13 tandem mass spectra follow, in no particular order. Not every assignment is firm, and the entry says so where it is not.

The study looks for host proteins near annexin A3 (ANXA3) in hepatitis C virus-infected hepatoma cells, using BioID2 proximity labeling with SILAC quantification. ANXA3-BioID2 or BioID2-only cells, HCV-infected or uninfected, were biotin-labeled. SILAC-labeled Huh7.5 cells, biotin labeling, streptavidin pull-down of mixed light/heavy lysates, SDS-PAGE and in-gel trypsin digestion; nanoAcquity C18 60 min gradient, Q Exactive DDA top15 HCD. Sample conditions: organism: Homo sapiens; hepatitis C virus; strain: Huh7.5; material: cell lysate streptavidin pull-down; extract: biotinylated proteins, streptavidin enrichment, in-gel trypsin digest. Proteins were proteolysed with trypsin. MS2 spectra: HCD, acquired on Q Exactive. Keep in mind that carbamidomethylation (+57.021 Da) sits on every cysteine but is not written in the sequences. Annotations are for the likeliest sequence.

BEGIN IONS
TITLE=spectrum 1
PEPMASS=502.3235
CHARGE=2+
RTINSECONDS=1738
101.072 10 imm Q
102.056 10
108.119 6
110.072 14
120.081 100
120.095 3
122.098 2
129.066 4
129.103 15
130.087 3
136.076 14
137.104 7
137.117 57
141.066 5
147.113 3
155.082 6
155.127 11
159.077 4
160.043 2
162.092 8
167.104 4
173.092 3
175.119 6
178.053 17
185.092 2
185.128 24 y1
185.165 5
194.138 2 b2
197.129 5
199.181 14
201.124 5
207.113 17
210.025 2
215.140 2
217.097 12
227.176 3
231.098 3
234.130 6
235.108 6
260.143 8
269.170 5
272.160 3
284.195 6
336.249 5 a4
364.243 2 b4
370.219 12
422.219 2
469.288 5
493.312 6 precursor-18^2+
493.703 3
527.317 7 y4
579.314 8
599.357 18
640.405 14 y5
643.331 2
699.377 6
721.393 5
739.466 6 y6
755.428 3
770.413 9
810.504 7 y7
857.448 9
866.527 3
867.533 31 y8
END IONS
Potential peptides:
* K(+8)GAVITQIR(+10) - confident, 99%
Mods: a heavy SILAC label on K1 and a heavy SILAC label on R9; Formula: C31[13C]12H80N8[15N]6O12; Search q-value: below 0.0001; Protein: Vigilin (HDLBP, Q00341); Order not shown by the fragments: T6-I8

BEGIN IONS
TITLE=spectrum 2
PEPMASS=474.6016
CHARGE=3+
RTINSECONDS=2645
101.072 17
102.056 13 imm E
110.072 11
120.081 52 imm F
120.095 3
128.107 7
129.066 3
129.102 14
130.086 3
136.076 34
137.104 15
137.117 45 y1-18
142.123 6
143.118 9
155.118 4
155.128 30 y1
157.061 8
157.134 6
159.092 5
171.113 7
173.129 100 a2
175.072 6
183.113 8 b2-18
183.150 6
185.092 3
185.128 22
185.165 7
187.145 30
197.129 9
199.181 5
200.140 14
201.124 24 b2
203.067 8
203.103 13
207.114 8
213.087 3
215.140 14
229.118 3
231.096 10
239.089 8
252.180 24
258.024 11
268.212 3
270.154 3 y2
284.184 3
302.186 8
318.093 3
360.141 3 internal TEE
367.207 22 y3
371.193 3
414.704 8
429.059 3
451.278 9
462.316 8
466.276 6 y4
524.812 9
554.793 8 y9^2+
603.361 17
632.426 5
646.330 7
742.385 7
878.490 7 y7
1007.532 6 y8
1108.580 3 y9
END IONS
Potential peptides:
* TVITEEFK(+8)VPDK(+8) - confident, 99%
Mods: a heavy SILAC label on K8 and a heavy SILAC label on K12; Formula: C52[13C]12H104N10[15N]4O21; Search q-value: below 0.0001; Protein: Far upstream element-binding protein 3 (FUBP3, Q96I24); Order not shown by the fragments: T1-V2, E6-K8

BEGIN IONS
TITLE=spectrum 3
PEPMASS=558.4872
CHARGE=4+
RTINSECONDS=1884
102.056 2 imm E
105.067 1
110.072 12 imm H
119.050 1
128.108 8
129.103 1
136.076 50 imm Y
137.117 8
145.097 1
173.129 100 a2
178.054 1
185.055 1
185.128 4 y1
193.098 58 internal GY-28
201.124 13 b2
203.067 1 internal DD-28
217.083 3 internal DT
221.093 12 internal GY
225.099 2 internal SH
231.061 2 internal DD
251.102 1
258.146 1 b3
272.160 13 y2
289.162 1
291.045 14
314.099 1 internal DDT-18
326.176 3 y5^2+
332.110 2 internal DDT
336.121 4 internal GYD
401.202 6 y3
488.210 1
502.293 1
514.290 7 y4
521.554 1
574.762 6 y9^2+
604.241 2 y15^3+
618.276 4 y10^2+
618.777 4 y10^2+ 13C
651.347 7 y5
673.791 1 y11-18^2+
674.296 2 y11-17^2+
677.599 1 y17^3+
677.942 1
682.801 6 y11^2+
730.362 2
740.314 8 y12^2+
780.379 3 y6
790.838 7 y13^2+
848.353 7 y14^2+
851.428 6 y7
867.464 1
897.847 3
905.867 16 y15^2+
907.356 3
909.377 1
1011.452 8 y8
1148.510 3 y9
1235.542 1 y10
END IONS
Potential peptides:
* SIGYDDTDESHCAEHIESR(+10) - confident, 99%
Mods: a heavy SILAC label on R19; Formula: C83[13C]6H133N23[15N]4O38S; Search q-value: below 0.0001; Protein: Perilipin-2 (PLIN2, Q99541); Order not shown by the fragments: S1-I2

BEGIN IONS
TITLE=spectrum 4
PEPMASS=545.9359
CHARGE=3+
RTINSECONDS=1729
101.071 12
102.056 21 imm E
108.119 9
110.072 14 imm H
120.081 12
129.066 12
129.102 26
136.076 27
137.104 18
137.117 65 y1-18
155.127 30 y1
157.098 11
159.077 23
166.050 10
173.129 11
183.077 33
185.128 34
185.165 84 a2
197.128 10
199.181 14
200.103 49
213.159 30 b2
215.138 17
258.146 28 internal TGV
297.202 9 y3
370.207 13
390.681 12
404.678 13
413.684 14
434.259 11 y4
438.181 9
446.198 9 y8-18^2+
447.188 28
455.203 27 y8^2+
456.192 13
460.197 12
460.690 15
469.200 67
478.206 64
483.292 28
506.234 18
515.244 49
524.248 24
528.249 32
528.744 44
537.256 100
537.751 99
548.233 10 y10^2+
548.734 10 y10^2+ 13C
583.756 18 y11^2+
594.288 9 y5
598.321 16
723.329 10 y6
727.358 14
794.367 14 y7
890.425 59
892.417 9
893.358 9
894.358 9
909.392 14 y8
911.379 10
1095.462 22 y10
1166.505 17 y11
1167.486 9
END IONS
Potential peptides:
* VLTGVAGEDAECHAAK(+8) - confident, 99%
Mods: a heavy SILAC label on K16; Formula: C61[13C]6H110N18[15N]2O25S; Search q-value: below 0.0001; Protein: Importin-7 (IPO7, O95373); Order not shown by the fragments: V1-L2, T3-V5, G7-E8

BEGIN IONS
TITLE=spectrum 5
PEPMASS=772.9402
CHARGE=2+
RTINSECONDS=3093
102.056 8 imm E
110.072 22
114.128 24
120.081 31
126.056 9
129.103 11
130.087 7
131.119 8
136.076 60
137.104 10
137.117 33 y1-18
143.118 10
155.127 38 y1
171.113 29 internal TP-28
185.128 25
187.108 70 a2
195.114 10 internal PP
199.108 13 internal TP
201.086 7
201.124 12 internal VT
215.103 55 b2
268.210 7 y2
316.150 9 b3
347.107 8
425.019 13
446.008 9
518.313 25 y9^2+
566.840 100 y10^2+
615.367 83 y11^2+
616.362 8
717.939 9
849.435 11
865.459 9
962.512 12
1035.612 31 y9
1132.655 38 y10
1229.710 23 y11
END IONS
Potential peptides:
* DVTPPPETEVVLIK(+8) - fairly confident, 85%
* anything else - doubtful, 15%
Mods: a heavy SILAC label on K14; Formula: C64[13C]6H117N13[15N]2O23; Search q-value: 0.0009; Protein: Microtubule-associated protein 4 (MAP4, P27816); Order not shown by the fragments: D1-V2, P6-L12

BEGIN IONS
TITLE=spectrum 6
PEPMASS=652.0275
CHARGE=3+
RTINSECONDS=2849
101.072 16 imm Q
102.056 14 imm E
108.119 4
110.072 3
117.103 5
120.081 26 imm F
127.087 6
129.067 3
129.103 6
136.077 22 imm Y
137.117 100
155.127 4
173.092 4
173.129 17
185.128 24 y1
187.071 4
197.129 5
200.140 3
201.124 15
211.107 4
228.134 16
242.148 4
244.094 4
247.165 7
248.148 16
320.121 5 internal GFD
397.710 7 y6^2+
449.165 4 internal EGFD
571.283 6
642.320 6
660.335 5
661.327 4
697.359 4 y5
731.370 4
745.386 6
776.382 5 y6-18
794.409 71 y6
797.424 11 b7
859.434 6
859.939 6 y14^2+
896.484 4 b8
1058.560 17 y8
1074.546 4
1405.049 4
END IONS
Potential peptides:
* K(+8)VEGFDLVQK(+8)PSYYVR(+10) - fairly confident, 85%
* anything else - doubtful, 15%
Mods: a heavy SILAC label on K1, a heavy SILAC label on K10 and a heavy SILAC label on R16; Formula: C72[13C]18H138N14[15N]8O25; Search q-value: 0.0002; Protein: Perilipin-2 (PLIN2, Q99541); Order not shown by the fragments: K1-V2, E3-L7, Q9-K10, S12-V15

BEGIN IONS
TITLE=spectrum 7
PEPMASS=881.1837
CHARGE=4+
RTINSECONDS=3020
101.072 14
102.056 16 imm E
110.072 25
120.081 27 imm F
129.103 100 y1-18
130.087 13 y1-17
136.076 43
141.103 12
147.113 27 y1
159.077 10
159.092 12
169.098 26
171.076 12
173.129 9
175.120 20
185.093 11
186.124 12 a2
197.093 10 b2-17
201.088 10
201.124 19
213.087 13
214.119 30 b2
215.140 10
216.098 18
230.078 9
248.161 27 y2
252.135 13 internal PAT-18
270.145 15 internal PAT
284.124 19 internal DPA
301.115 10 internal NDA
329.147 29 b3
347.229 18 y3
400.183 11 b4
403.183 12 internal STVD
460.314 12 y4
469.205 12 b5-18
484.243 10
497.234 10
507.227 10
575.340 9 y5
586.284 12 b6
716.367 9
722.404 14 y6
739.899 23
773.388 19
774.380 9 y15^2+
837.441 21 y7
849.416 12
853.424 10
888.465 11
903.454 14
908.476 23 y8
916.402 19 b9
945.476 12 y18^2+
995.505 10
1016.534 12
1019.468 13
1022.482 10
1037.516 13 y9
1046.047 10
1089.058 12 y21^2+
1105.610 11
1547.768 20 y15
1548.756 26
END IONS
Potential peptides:
* VNDASVNTDPATSASTVDVKPSPSAAEADFDIVTK with an M+2 precursor - confident, 99%
Mods: none; Formula: C149H239N39O59; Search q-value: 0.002; Protein: Tax1-binding protein 1 (TAX1BP1, Q86VP1); Order not shown by the fragments: V1-N2, S5-V6, N7-D9, P10-A14, S15-V17, D18-K20, P21-A26

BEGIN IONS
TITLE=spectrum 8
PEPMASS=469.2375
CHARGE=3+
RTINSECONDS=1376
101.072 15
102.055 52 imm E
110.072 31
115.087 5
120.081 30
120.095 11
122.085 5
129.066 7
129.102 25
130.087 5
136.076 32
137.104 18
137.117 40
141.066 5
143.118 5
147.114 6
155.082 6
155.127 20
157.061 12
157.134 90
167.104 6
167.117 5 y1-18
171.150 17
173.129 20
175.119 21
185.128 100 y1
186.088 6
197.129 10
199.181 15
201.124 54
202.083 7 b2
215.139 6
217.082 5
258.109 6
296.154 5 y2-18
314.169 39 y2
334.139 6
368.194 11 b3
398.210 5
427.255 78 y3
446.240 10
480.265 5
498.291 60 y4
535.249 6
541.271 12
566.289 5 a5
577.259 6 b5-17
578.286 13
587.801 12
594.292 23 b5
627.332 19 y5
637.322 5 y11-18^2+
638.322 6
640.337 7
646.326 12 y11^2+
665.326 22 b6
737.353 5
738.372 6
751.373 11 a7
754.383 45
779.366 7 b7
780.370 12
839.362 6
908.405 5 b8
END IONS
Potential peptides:
* NSR(+10)PEANEALER(+10) - confident, 99%
Mods: a heavy SILAC label on R3 and a heavy SILAC label on R12; Formula: C43[13C]12H92N12[15N]8O22; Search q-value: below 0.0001; Protein: Chloride intracellular channel protein 4 (CLIC4, Q9Y696); Order not shown by the fragments: P4-E5

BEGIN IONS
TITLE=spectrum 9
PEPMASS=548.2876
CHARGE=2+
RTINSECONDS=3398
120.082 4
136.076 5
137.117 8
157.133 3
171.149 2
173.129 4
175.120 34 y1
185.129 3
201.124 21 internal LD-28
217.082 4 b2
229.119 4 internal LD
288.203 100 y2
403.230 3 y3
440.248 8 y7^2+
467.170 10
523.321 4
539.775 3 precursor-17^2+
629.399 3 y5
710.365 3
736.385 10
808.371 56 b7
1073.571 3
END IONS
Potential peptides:
* SEIDLLDIR, carrying a sodium ion in place of a proton (+21.982 Da) at an undetermined site - fairly confident, 90%
Protein: Annexin A3 (ANXA3, P12429)

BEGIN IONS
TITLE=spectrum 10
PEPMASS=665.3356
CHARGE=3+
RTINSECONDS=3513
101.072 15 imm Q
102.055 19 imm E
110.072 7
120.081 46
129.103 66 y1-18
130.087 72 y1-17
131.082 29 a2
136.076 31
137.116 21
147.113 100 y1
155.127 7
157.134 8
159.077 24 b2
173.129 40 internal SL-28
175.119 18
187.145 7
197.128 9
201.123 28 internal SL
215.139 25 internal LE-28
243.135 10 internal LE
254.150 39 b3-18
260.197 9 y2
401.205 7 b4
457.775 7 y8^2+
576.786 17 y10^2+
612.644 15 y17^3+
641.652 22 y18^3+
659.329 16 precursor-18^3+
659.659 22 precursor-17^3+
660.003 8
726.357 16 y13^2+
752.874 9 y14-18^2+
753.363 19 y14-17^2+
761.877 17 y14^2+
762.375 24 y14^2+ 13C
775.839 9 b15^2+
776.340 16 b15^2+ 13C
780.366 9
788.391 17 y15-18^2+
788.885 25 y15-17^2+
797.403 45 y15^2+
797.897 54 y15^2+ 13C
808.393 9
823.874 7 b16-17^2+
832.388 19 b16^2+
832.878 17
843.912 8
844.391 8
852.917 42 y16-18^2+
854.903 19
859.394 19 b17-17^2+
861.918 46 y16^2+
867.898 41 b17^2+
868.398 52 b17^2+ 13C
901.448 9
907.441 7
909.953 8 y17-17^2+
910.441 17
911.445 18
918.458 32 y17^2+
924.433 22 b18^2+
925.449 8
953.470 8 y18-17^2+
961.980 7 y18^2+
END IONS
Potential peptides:
* ASLEAAIADAEQRGELAIK with a calcium ion in place of two protons (+37.947 Da); the site is not settled - fairly confident, 90%
Protein: Keratin, type II cytoskeletal 8 (KRT8, P05787)

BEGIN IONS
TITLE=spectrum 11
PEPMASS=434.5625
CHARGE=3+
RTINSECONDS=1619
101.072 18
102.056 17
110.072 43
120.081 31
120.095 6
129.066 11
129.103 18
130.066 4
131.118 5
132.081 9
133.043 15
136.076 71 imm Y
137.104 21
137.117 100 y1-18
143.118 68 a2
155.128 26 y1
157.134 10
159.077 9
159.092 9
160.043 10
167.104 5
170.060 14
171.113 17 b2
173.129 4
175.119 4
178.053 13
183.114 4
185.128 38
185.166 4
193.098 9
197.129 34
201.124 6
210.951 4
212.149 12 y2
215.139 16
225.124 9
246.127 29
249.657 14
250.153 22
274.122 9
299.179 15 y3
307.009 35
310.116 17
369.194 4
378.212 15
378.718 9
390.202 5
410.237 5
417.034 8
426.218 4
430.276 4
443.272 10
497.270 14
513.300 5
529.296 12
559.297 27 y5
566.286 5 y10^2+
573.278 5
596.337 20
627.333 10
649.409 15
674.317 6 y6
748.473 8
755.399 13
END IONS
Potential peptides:
* AVTGYK(+8)DPYSGK(+8) - leaning, 70%
* anything else - doubtful, 30%

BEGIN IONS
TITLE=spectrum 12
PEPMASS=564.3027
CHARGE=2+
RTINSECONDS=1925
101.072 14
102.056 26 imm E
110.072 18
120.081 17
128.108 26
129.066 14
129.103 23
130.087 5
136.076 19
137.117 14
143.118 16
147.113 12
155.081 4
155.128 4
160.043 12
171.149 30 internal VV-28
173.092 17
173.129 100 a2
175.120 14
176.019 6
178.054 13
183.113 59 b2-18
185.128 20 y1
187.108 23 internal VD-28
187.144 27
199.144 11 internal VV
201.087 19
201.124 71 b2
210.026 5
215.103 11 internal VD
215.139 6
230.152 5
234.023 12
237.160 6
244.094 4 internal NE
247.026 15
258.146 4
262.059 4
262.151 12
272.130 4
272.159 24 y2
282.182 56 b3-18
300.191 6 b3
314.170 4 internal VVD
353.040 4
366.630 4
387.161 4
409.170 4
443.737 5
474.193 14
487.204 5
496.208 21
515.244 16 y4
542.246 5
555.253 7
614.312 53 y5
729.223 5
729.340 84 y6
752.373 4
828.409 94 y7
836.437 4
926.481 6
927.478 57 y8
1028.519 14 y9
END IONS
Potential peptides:
* VTVVDVNESR(+10) - confident, 99%
Mods: a heavy SILAC label on R10; Formula: C40[13C]6H80N10[15N]4O18; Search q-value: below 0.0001; Protein: UDP-glucose 6-dehydrogenase (UGDH, O60701); Order not shown by the fragments: N7-E8

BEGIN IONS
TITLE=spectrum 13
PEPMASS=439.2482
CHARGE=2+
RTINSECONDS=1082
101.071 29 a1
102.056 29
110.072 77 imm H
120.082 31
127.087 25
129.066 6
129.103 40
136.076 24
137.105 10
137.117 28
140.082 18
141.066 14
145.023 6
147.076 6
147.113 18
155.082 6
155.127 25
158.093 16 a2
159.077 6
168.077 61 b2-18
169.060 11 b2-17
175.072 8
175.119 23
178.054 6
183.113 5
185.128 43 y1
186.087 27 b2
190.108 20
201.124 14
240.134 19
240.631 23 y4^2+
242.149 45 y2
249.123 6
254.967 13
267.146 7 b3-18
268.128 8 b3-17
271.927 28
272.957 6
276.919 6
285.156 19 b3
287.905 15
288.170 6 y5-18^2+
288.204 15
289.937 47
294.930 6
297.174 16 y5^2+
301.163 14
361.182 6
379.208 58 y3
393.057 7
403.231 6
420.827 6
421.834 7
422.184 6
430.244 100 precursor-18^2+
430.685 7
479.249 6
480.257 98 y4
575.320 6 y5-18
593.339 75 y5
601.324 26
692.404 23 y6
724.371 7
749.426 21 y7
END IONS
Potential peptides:
* QGVLTHGR(+10) - confident, 99%
Mods: a heavy SILAC label on R8; Formula: C30[13C]6H62N10[15N]4O11; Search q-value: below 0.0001; Protein: Small ribosomal subunit protein eS6 (RPS6, P62753); Order not shown by the fragments: none